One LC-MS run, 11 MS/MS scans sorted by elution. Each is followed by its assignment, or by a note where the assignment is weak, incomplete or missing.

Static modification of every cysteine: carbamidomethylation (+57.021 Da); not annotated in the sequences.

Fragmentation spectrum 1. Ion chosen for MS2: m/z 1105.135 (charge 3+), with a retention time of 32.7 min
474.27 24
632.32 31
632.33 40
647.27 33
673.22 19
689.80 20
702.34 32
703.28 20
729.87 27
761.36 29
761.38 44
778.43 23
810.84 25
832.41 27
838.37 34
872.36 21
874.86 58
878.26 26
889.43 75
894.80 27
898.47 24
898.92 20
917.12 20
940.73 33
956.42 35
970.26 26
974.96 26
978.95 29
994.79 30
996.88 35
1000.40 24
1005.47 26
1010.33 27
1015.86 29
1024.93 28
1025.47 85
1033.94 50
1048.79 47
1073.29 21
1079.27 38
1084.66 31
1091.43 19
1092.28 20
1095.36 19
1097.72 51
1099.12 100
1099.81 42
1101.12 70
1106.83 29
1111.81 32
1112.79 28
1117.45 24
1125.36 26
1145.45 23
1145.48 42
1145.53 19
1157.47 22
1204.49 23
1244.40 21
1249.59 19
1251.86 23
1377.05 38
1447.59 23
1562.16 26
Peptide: TAMSTPHVAEPAENEQDEQDEN[Deamidated]GAEASADLR (low) or TAMSTPHVAEPAEN[Deamidated]EQDEQDENGAEASADLR (very low) or TAMSTPHVAEPAENEQ[Deamidated]DEQDENGAEASADLR (very low) or TAMSTPHVAEPAENEQDEQ[Deamidated]DENGAEASADLR (very low)
Taxon: Homo sapiens | Observed mass: 3312.383 Da
Assignments (first sequence):
mz,ion
474.27,y4
632.33,y6
761.38,y7
810.84,y15^2
832.41,y8
838.37,b16-18^2
874.86,y16^2
889.43,y9
1024.93,b19-17^2
1025.47,b10
1099.12,precursor-18^3
1204.49,b22-17^2
1377.05,b26^2
1447.59,b28-17^2
1562.16,y29-18^2

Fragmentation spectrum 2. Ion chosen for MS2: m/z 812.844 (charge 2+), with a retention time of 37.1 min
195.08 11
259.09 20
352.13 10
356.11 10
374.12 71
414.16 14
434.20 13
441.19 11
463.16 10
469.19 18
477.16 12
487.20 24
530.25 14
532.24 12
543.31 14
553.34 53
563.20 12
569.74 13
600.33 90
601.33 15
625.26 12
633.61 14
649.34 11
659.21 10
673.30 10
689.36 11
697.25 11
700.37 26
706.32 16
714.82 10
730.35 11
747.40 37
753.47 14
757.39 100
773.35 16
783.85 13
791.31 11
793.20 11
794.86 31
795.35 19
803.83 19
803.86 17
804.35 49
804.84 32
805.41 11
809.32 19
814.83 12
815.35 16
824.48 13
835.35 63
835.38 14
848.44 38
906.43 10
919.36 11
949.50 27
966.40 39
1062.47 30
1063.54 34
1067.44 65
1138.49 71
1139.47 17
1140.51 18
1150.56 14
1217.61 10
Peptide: EDEIATMECINN[Deamidated]GK (moderate) or EDEIATMECIN[Deamidated]NGK (very low)
Taxon: Homo sapiens | Observed mass: 1623.673 Da
Assignments (first sequence):
mz,ion
356.11,b3-18
374.12,b3
469.19,b4-18
487.20,b4
569.74,y10^2
706.32,y6
803.83,precursor-18^2
835.35,y7
919.36,b8
966.40,y8
1067.44,y9
1138.49,y10

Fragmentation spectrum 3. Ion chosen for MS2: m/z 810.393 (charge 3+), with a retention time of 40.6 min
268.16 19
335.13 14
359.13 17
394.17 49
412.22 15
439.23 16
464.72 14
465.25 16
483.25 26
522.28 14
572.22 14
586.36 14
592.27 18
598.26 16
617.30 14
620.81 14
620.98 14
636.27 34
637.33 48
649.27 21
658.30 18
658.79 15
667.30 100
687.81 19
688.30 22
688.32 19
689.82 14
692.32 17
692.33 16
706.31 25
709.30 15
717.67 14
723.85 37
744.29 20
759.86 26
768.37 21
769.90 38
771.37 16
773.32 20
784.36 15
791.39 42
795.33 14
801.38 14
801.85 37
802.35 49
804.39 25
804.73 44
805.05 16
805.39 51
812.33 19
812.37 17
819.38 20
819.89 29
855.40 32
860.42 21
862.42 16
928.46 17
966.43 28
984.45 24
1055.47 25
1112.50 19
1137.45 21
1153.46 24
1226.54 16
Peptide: EIYYHGEPISVNVHVTNNTN[Deamidated]K (very low) or EIYYHGEPISVNVHVTNN[Deamidated]TNK (very low) or EIYYHGEPISVNVHVTN[Deamidated]NTNK (very low)
Observed mass: 2428.157 Da
Assignments (first sequence):
mz,ion
464.72,y8^2
620.81,y11^2
688.30,b5-18
692.32,y6
706.31,b5
791.39,y7
804.39,precursor-18^3
804.73,precursor-17^3
819.89,b14^2
860.42,b15-18^2
862.42,y16^2
928.46,y8

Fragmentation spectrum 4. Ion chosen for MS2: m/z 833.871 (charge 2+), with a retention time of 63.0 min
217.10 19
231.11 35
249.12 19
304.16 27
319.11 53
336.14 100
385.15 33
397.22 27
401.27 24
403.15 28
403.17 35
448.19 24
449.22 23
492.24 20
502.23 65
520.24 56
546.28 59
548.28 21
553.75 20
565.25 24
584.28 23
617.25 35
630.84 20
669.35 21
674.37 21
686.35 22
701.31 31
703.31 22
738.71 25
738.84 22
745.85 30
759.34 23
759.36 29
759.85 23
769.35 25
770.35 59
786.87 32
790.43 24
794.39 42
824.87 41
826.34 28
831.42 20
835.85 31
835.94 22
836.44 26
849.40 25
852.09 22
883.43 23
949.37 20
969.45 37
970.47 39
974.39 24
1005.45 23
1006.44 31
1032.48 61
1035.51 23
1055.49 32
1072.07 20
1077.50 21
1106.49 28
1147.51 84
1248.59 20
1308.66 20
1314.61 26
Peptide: EFGSVDDENKPIWM (very high)
Formula: C74H107N17O25S | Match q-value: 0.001 | Taxon: Homo sapiens | Observed mass: 1665.727 Da | Residues the ladder does not order: F2-V5, D7-N9
Assignments:
mz,ion
249.12,a2
336.14,y2
397.22,internal PIW
403.17,b4-18
449.22,y3
502.23,b5-18
520.24,b5
546.28,y4
565.25,y9-18^2
617.25,b6-18
674.37,y5
759.36,b13^2
769.35,y13^2
824.87,precursor-18^2
1032.48,y8
1147.51,y9

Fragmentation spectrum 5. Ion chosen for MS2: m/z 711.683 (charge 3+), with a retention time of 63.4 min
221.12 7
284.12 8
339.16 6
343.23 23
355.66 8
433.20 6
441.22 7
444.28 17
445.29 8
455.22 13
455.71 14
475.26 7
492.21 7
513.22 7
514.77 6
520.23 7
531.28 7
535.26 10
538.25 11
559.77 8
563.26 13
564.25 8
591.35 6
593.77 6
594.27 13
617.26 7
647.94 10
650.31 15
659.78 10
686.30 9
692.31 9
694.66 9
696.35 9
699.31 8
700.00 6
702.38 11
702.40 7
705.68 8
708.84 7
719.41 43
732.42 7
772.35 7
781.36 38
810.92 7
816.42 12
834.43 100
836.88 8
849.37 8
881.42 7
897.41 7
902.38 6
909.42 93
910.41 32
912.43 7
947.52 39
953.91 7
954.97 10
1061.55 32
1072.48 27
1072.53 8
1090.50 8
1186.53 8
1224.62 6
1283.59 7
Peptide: [Delta:H(2)C(2)]-EGAAHAFAQYNLDQFTPVK (low)
Observed mass: 2132.027 Da
Assignments:
mz,ion
284.12,b3
343.23,y3
355.66,b7^2
444.28,y4
455.22,b9^2
455.71,b9^2+i
492.21,b5
531.28,y9^2
535.26,a6
563.26,b6
591.35,y5
593.77,b11^2
650.31,b12^2
692.31,b7-18
699.31,b13-17^2
702.38,y6-17
705.68,precursor-18^3
719.41,y6
781.36,b8
816.42,y7-18
834.43,y7
836.88,b15-17^2
881.42,y15-17^2
909.42,b9
947.52,y8
1061.55,y9
1072.48,b10
1186.53,b11
1224.62,y10

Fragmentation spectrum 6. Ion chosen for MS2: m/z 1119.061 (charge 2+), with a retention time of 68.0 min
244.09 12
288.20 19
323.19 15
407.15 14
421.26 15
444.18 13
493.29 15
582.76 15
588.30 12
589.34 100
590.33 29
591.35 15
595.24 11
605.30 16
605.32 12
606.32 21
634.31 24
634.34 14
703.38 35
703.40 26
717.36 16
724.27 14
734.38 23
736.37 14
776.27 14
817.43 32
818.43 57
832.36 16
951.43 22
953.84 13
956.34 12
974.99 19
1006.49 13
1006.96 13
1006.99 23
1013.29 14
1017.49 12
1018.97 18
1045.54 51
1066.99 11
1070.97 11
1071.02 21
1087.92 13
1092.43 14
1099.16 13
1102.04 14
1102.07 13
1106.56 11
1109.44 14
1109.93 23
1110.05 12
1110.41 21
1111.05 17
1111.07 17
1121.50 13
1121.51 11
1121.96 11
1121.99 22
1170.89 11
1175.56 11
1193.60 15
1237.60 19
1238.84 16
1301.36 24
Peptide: ILQDYTSEELDLNNPAVFR (low)
Observed mass: 2236.107 Da
Assignments:
mz,ion
421.26,y3
589.34,y5
703.40,y6
734.38,b6
817.43,y7
1045.54,y9
1110.05,precursor-18^2
1175.56,b10-17

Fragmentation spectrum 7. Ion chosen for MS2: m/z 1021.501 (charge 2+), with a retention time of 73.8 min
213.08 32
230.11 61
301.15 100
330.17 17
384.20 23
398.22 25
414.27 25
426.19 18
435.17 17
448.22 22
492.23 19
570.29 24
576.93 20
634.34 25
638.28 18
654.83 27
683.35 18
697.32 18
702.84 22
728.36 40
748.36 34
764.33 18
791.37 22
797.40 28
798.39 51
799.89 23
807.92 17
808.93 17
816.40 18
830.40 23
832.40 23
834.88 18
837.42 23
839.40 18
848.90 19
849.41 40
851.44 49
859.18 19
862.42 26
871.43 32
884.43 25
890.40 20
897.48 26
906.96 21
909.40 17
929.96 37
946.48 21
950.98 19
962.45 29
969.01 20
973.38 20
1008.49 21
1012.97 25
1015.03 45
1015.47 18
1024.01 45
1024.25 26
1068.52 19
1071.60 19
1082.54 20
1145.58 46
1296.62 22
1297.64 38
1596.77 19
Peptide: AETLMTVTDPVHDIAFAPN (low)
Observed mass: 2040.987 Da
Assignments:
mz,ion
213.08,y2-17
230.11,y2
301.15,y3
448.22,y4
728.36,b7-18
862.42,b16-18^2
871.43,b16^2
884.43,y8
906.96,b17^2
946.48,b18-18^2
962.45,b9
1012.97,precursor-17^2
1296.62,y12

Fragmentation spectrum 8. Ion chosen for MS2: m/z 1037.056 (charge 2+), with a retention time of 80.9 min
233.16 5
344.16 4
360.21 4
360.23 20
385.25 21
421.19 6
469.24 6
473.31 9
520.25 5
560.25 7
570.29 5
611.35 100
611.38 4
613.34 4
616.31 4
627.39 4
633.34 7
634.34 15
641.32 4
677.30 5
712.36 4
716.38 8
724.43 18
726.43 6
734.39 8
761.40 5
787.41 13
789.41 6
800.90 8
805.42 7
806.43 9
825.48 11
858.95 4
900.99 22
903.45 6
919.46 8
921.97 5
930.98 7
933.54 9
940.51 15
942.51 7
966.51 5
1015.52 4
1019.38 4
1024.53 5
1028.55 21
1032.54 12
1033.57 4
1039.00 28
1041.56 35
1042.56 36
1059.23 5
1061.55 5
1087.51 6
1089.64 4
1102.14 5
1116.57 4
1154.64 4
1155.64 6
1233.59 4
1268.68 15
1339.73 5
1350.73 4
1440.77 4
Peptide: none found
Observed mass: 2072.097 Da

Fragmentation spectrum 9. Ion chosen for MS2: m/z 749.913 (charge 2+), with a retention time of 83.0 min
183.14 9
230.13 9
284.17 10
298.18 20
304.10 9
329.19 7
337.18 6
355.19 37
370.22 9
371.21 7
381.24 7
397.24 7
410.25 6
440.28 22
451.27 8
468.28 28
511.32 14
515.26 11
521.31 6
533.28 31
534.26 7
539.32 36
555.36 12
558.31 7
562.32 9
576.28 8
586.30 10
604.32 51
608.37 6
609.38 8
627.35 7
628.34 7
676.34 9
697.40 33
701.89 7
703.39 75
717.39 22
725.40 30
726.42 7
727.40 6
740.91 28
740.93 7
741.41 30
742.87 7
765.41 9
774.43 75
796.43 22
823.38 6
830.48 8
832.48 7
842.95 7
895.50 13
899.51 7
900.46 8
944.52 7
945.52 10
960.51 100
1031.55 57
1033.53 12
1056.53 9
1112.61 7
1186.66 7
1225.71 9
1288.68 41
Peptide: PLSGLAWAVAMINR (very high)
Formula: C68H111N19O17S | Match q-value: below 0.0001 | Taxon: Homo sapiens | Observed mass: 1497.811 Da | Residues the ladder does not order: P1-L2, M11-R14
Assignments:
mz,ion
298.18,b3
337.18,b4-18
355.19,b4
371.21,internal LAW
440.28,a5
468.28,b5
521.31,b6-18
533.28,y4
539.32,b6
604.32,y5
697.40,a7
703.39,y6
725.40,b7
740.91,precursor-18^2
741.41,precursor-17^2
774.43,y7
796.43,b8
895.50,b9
960.51,y8
1031.55,y9
1288.68,y12

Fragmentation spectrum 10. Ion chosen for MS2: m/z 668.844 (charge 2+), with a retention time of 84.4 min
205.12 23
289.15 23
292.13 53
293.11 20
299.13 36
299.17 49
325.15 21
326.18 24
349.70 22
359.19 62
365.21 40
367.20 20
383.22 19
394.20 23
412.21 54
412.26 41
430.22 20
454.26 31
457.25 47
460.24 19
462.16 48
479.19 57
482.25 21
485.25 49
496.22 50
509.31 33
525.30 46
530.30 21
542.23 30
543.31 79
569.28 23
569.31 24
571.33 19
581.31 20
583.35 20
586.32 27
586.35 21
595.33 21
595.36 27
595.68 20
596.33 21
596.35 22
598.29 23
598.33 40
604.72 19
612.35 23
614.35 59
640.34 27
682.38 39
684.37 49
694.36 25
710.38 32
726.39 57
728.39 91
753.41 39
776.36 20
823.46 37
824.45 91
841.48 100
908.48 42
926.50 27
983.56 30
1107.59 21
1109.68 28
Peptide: AASSLLANLWQY (very high)
Formula: C62H93N15O18 | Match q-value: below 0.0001 | Taxon: Homo sapiens | Observed mass: 1335.673 Da | Residues the ladder does not order: A1-S3, S4-L5, W10-Y12
Assignments:
mz,ion
292.13,y2-18
299.13,b4-18
299.17,internal LAN
412.21,b5-18
430.22,b5
479.19,y3-17
485.25,internal ANLW
496.22,y3
525.30,b6-18
543.31,b6
596.33,b7-18
614.35,b7
710.38,b8-18
728.39,b8
823.46,b9-18
824.45,b9-17
841.48,b9
1107.59,y9

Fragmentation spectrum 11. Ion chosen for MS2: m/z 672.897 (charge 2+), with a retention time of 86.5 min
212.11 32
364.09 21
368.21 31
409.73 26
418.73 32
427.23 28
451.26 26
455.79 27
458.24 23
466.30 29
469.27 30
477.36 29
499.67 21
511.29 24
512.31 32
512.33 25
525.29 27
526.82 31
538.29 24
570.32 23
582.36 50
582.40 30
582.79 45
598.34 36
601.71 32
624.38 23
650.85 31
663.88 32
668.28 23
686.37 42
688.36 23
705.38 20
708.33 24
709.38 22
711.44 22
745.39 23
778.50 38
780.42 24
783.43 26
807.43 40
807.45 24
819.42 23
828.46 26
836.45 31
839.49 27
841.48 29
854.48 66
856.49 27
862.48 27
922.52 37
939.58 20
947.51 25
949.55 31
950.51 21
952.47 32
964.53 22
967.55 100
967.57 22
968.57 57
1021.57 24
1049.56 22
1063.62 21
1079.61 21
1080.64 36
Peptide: INLAVANTGILVF (low)
Observed mass: 1343.779 Da
Assignments:
mz,ion
582.36,b6
780.42,b8-17
836.45,b9-18
854.48,b9
949.55,b10-18
967.55,b10
1063.62,b11-17
1080.64,b11

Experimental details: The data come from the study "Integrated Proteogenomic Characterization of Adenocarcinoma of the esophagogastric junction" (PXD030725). Species: Homo sapiens. Proteomic and phosphoproteomic profiling of esophagogastric junction adenocarcinoma tumors and paired normal adjacent tissues from patients. The design supports tumor versus normal adjacent tissue comparisons and comparison of proteomic subtypes among tumors. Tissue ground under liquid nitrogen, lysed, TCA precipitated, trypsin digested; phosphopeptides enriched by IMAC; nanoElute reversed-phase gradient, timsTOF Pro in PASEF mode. The sample: material: esophagogastric junction tissue. Digestion was done with trypsin.